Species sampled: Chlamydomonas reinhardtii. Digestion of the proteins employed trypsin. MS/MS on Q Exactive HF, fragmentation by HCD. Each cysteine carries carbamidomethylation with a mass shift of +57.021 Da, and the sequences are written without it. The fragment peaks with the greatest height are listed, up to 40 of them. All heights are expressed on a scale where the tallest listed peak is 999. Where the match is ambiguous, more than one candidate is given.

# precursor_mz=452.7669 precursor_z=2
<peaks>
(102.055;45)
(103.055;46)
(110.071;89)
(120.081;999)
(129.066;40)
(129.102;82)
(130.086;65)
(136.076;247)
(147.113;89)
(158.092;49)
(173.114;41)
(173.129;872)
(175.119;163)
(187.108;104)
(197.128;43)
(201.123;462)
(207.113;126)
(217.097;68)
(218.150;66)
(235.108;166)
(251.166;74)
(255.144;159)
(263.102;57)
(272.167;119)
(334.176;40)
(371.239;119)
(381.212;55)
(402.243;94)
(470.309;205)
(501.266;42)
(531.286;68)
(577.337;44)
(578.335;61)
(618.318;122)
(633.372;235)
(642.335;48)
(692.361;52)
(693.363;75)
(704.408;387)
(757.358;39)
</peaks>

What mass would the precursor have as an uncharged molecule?
Neutral mass: 903.519 Da; formula: (m/z − 1.00728) × 2.

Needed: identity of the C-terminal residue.
That is arginine (R).

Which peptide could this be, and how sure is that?
SLAYVVPR
Estimated confidence: 99%

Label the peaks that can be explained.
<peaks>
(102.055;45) [?]
(103.055;46) [?]
(110.071;89) [?]
(120.081;999) [?]
(129.066;40) [?]
(129.102;82) [?]
(130.086;65) [?]
(136.076;247) [imm(Y)]
(147.113;89) [?]
(158.092;49) [y(1)-NH3]
(173.114;41) [?]
(173.129;872) [a(2)]
(175.119;163) [y(1)]
(187.108;104) [?]
(197.128;43) [int(VP)]
(201.123;462) [b(2)]
(207.113;126) [int(AY-CO)]
(217.097;68) [?]
(218.150;66) [?]
(235.108;166) [int(AY)]
(251.166;74) [?]
(255.144;159) [y(2)-NH3]
(263.102;57) [?]
(272.167;119) [?]
(334.176;40) [int(AYV)]
(371.239;119) [y(3)]
(381.212;55) [?]
(402.243;94) [?]
(470.309;205) [y(4)]
(501.266;42) [?]
(531.286;68) [?]
(577.337;44) [?]
(578.335;61) [?]
(618.318;122) [?]
(633.372;235) [?]
(642.335;48) [?]
(692.361;52) [?]
(693.363;75) [?]
(704.408;387) [y(6)]
(757.358;39) [?]
</peaks>

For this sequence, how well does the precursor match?
The calculated m/z comes out at 452.7662, for an error of +1.6 ppm.